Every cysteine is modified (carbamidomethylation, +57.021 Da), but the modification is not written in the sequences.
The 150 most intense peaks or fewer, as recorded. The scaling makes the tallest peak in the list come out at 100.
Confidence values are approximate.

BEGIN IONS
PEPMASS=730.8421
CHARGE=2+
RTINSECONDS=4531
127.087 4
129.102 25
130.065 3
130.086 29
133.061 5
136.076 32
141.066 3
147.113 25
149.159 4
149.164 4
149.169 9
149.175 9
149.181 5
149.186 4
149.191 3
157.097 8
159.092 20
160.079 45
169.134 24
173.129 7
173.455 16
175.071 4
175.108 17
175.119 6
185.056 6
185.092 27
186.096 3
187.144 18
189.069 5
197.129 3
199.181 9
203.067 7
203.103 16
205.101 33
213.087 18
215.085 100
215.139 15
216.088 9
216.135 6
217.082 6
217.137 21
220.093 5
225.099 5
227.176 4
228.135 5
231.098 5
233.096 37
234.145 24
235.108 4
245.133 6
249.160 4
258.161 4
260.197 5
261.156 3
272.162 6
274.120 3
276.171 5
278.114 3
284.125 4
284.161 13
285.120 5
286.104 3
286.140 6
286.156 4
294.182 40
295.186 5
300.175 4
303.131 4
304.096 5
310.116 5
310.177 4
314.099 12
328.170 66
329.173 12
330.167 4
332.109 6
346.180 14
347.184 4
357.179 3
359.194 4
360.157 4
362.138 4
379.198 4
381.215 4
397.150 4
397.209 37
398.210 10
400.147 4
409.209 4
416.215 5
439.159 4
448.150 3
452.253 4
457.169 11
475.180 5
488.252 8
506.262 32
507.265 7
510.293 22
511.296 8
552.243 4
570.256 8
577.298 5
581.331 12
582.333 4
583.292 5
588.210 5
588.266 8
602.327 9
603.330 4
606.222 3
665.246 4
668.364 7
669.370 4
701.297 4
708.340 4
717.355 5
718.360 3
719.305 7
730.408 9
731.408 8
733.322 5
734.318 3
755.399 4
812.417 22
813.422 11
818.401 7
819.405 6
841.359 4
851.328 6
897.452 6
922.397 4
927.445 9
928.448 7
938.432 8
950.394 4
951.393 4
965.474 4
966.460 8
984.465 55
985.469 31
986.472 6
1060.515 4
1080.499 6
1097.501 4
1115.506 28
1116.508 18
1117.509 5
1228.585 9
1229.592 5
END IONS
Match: MTLMGDGSSALYSK, 0.99
Mods: none; Elemental formula: C61H101N15O22S2; Precursor mass error: +0.6 ppm; Bond coverage: 12 of 13; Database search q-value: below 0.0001; From protein: Autotransporter beta-domain protein (HMPREF0397_1283, D5RDJ8); Location: 1337-1350; Species: Fusobacterium nucleatum; Precursor neutral mass: 1459.670 Da
Ions assigned: 129.10 = y1-H2O+, 130.09 = y1-NH3+, 136.08 = Imm-Y, 147.11 = y1+, 175.07 = int(SS), 187.14 = int(TL-CO), 189.07 = int(MG), 197.13 = int(TL-H2O), 205.10 = a2+, 215.09 = b2-H2O+, 215.14 = int(TL), 216.09 = b2-H2O+ 13C, 216.14 = y2-H2O+, 217.14 = int(LM-CO), 233.10 = b2+, 234.15 = y2+, 245.13 = int(LM), 272.16 = int(SAL), 303.13 = int(GSSA), 304.10 = int(MGD), 328.17 = b3-H2O+, 329.17 = b3-H2O+ 13C, 346.18 = b3+, 347.18 = b3+ 13C, 359.19 = int(SSAL), 379.20 = y3-H2O+, 397.21 = y3+, 398.21 = y3+ 13C, 510.29 = y4+, 511.30 = y4+ 13C, 581.33 = y5+, 582.33 = y5+ 13C, 668.36 = y6+, 669.37 = y6+ 13C, 755.40 = y7+, 812.42 = y8+, 813.42 = y8+ 13C, 927.45 = y9+, 928.45 = y9+ 13C, 966.46 = y10-H2O+, 984.47 = y10+, 985.47 = y10+ 13C, 986.47 = y10+ 13C2, 1097.50 = y11-H2O+, 1115.51 = y11+, 1116.51 = y11+ 13C, 1117.51 = y11+ 13C2, 1228.59 = y12+, 1229.59 = y12+ 13C
Probably co-isolated: TTVWMSHGDHVTEMAPDFK (3+), giving 203.10 = b2+, 294.18 = y2+, 409.21 = y3+, 488.25 = b4+, 506.26 = y4+, 577.30 = y5+, 708.34 = y6+, 938.43 = y8+

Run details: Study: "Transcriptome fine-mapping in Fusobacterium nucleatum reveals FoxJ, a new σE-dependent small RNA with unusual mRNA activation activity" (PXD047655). Biological source: Fusobacterium nucleatum subsp. nucleatum ATCC 23726. Experimental condition: strain: ATCC 23726; material: cells; genome: NZ_CP028109.1. The enzyme used for digestion was trypsin. Precursors were fragmented using HCD; instrument: Orbitrap Fusion.